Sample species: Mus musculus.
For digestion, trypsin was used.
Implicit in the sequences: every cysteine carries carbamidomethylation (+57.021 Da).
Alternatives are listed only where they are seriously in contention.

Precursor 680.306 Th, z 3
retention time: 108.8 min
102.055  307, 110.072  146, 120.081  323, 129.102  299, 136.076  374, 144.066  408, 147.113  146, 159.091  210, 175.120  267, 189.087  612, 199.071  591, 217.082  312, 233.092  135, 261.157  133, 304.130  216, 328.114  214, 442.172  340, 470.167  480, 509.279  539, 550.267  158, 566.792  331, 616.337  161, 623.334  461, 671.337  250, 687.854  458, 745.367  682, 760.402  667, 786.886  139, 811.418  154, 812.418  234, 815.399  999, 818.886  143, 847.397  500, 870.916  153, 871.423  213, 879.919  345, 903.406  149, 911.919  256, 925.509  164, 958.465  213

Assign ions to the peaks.
y1 (175.12); y8++ (509.28); y9++ (566.79); y10++ (623.33); y11++ (687.85); y12++ (745.37); y13++ (818.89); y14++ (847.40); y15++ (911.92); b2 (217.08); y13-CH4SO++ (786.89); y14-CH4SO++ (815.40); y15-CH4SO++ (879.92); y15-NH3++ (903.41); b2-H2O (199.07); b3-H2O (328.11); a2 (189.09); Imm-E (102.06)

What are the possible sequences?
DTEGM(+15.99)DEIDLAEMELRR 0.99

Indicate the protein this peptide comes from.
Plasma membrane calcium-transporting ATPase 4 (Atp2b4, Q6Q477), residues 1073 to 1089.

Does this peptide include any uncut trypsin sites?
1 (after R16).

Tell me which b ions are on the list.
b2.

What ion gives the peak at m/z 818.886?
m/z 818.886 = y13++; the last 13 residues (MDEIDLAEMELRR), charge 2+.